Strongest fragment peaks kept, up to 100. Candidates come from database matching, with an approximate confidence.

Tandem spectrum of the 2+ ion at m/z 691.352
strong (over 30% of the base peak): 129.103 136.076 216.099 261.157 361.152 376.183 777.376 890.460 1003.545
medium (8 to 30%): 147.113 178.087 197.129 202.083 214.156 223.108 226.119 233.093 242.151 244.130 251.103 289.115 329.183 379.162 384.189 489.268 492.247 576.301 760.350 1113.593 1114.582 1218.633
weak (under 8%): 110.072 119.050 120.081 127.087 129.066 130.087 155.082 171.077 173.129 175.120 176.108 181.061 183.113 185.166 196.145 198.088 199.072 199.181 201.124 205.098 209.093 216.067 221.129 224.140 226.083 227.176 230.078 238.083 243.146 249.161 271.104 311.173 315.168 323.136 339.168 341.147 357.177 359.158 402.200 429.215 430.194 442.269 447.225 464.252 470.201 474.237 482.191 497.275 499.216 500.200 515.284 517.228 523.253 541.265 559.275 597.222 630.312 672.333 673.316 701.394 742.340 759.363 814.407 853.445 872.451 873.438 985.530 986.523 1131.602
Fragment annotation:
147.113: y1 +K
261.157: y2 +N
376.183: y3 +D
489.268: y4 +L
576.301: y5 +S
777.376: y7 +SN
890.460: y8 +L
1003.545: y9 +L
1131.602: y10 +Q
1218.633: y11 +S
251.103: b2 +YS
379.162: b3 +Q
492.247: b4 +L
129.103: y1-H2O
130.087: y1-NH3
243.146: y2-H2O
244.130: y2-NH3
359.158: y3-NH3
559.275: y5-NH3
672.333: y6-H2O
673.316: y6-NH3
759.363: y7-H2O
760.350: y7-NH3
872.451: y8-H2O
873.438: y8-NH3
985.530: y9-H2O
986.523: y9-NH3
1113.593: y10-H2O
1114.582: y10-NH3
233.093: b2-H2O
361.152: b3-H2O
474.237: b4-H2O
223.108: a2
464.252: a4
173.129: internal LS-CO
183.113: internal LS-H2O
198.088: internal SQ-H2O
199.181: internal LL-CO
201.124: internal LS
202.083: internal SN
214.156: internal QL-CO
216.099: internal SQ
227.176: internal LL
230.078: internal DN
242.151: internal QL
271.104: internal SNS-H2O
289.115: internal SNS
311.173: internal SQL-H2O
315.168: internal LSN
329.183: internal SQL
402.200: internal LSNS
430.194: internal NSLD
442.269: internal SQLL
136.076: Y immonium
ID: YSQLLSNSLDNK (confidence 99%)
Modifications: none | Formula: C59H96N16O22 | Calculated monoisotopic mass: 1380.6885 Da | Explained intensity: 82% | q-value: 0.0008 | Precursor neutral mass: 1380.689 Da | Stretches of unproven order: S6-N7

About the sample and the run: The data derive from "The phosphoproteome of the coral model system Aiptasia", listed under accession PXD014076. Species: Exaiptasia diaphana. Urea lysis, FASP trypsin/Lys-C digestion, high pH reversed-phase fractionation, TiO2 phosphopeptide enrichment, nanoLC on C18 with Q Exactive HF (DDA) or Orbitrap Fusion Lumos (DIA). Recorded for this sample: material: whole anemones; extract: TiO2 phosphopeptide enrichment after high pH fractionation. The digestion used trypsin. Charge deconvolution was applied to those fragments whose charge was readable.